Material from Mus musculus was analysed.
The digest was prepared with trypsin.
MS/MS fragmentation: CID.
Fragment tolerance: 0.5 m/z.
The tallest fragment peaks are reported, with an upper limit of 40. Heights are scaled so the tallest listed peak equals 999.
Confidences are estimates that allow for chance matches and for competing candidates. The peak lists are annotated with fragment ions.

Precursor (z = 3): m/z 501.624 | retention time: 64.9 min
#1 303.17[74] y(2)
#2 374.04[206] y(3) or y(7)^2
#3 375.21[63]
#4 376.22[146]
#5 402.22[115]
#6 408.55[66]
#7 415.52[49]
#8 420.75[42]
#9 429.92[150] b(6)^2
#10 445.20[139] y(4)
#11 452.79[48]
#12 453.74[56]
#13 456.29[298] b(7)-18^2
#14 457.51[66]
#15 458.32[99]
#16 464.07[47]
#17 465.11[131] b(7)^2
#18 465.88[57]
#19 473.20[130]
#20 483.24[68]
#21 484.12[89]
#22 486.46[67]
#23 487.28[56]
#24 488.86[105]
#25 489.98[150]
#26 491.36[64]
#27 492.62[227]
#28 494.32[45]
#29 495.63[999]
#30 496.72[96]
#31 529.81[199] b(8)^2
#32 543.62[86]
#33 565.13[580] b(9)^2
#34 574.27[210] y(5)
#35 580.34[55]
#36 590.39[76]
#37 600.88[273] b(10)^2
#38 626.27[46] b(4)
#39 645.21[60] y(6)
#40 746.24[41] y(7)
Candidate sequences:
#1 (tmt)-ALVLMTAEAAQR | 0.99
Mods: a TMT 6/10/11-plex tag on the N-terminus
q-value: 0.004
Source protein: Acetyl-CoA acetyltransferase, mitochondrial (Acat1, Q8QZT1)
Specificity: one end was not made by the enzyme
Residues the ladder does not order: A1-L4, Q11-R12